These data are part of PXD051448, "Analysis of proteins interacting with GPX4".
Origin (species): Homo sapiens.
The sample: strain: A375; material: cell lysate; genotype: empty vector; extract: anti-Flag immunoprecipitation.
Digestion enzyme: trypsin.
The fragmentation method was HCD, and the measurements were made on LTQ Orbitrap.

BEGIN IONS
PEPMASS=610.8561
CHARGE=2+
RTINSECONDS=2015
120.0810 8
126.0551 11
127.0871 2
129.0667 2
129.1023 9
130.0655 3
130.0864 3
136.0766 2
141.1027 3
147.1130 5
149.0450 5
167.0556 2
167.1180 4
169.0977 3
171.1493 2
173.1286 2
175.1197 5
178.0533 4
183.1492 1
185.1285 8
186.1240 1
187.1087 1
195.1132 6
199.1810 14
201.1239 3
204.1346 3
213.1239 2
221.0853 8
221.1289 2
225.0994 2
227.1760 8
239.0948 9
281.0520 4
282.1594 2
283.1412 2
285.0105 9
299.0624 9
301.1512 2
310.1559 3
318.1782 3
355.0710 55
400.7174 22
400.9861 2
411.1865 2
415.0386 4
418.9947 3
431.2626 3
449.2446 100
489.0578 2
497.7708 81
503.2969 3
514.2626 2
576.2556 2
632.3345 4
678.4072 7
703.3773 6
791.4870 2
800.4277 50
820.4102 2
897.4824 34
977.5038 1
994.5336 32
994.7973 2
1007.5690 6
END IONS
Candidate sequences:
1) ILPPPAEQLSR: 0.99
Elemental formula: C55H93N15O16 | Monoisotopic mass: 1219.6925 Da | Error: +4.2 ppm | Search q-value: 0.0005 | Peptide ends: one end was not made by the enzyme | Order not shown by the fragments: Q8-S10
Explained peaks:
| m/z | ion |
|---|---|
| 449.24 | y8(2+) |
| 497.77 | y9(2+) |
| 800.43 | y7 |
| 897.48 | y8 |
| 994.53 | y9 |
| 400.72 | y7(2+) |
| 199.18 | a2 |
| 227.18 | b2 |
| 195.11 | internal PP |
| 703.38 | y6 |
| 175.12 | y1 |
| 167.12 | internal PP-CO |
| 632.33 | y5 |
| 503.30 | y4 |
| 201.12 | internal LS |
| 141.10 | internal PA-CO |
| 169.10 | internal PA |
| 173.13 | internal LS-CO |
| 977.50 | y9-NH3 |